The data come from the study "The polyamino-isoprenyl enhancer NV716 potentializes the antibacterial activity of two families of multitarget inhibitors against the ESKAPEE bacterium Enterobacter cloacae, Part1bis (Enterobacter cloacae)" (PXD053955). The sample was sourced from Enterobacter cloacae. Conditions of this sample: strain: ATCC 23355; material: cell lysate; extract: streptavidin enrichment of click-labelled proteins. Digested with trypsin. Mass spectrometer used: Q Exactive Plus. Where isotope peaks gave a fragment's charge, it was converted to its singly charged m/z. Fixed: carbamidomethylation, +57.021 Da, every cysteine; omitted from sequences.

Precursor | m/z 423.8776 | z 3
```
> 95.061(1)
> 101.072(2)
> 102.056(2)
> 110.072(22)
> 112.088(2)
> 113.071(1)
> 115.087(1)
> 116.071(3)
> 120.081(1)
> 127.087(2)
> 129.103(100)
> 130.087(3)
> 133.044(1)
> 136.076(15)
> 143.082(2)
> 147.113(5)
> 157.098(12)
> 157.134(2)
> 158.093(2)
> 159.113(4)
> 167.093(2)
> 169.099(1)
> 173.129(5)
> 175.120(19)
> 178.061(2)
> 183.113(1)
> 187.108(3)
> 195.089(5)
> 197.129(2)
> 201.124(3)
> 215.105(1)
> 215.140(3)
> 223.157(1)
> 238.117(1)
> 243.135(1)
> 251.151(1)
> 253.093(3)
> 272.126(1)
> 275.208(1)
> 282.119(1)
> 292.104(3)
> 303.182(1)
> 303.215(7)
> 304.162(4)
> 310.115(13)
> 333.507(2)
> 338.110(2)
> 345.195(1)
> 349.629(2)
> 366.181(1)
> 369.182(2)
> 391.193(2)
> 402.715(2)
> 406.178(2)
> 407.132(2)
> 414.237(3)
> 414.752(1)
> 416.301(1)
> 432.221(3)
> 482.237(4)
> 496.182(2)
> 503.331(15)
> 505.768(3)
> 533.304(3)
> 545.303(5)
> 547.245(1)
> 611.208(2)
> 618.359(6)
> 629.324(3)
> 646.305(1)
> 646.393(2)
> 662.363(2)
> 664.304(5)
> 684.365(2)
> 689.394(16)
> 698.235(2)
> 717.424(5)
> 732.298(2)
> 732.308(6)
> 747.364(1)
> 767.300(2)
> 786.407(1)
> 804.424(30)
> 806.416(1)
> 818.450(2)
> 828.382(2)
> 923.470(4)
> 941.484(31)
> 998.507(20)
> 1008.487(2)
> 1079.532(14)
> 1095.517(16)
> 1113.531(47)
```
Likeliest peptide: GVDGHDADSIKR (confidence 0.99)
Formula: C51H84N18O20 | Monoisotopic mass: 1268.6109 Da | Mass error: +0.0 ppm | Share of listed intensity explained: 71% | Bonds covered: 10 of 11
Annotated peaks: imm H (110.072) | imm R-NH3 (112.088) | a(2) (129.103) | b(2) (157.098) | y(1)-NH3 (158.093) | internal-GH-CO (167.093) | internal-SI-CO (173.129) | y(1) (175.120) | internal-SI-H2O (183.113) | internal-VD-CO (187.108) | internal-GH (195.089) | internal-SI (201.124) | internal-VD (215.105) | internal-HD (253.093) | b(3) (272.126) | y(2) (303.215) | internal-DGH (310.115) | y(9)^3 (333.507) | y(7)^2 (402.715) | y(3) (416.301) | y(4) (503.331) | y(5) (618.359) | y(6) (689.394) | b(8) (767.300) | y(7)-H2O (786.407) | y(7) (804.424) | y(8)-H2O (923.470) | y(8) (941.484) | y(9) (998.507) | b(11) (1095.517) | y(10) (1113.531)